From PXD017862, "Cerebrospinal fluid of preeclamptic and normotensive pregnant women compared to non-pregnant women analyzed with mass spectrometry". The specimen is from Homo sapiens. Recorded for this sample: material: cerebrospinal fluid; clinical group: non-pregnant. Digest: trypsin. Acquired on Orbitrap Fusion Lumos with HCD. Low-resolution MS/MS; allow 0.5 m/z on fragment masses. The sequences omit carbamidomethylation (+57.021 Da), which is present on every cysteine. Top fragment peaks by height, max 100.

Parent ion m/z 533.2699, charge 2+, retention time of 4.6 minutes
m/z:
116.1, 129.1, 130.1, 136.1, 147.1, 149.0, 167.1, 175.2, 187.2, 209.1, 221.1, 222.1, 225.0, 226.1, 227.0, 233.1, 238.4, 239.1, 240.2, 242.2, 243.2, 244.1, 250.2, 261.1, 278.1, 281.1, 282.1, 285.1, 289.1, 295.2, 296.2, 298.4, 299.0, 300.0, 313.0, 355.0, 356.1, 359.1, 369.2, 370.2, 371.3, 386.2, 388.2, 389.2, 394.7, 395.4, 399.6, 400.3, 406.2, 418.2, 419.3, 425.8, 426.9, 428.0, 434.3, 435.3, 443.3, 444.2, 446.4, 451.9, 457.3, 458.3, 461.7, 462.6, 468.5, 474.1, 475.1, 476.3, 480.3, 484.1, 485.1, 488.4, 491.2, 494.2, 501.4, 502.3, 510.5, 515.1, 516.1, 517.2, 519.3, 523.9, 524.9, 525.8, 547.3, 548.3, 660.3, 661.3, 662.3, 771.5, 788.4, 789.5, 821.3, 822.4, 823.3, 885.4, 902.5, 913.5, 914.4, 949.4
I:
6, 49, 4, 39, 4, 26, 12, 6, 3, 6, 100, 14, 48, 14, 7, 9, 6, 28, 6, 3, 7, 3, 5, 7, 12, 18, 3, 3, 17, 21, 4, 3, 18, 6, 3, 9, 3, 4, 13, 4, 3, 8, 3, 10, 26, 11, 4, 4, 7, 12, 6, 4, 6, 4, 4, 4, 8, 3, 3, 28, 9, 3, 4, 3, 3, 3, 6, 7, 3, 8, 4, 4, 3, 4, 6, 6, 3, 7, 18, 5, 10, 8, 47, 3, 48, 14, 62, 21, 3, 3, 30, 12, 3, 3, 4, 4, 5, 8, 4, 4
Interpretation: YNKIEENR
Confidence in the match: 0.99
Mods: none
Molecular formula: C45H72N14O16
Explained intensity: 31%
Bonds covered: 7 of 7
Fragment assignments:
| m/z | ion |
|---|---|
| 175.2 | y1 |
| 289.1 | y2 |
| 418.2 | y3 |
| 547.3 | y4 |
| 660.3 | y5 |
| 788.4 | y6 |
| 394.7 | y6(2+) |
| 902.5 | y7 |
| 451.9 | y7(2+) |
| 278.1 | b2 |
| 406.2 | b3 |
| 519.3 | b4 |
| 261.1 | b2-NH3 |
| 388.2 | b3-H2O |
| 389.2 | b3-NH3 |
| 501.4 | b4-H2O |
| 502.3 | b4-NH3 |
| 250.2 | a2 |
| 548.3 | y4 13C |
| 661.3 | y5 13C |
| 789.5 | y6 13C |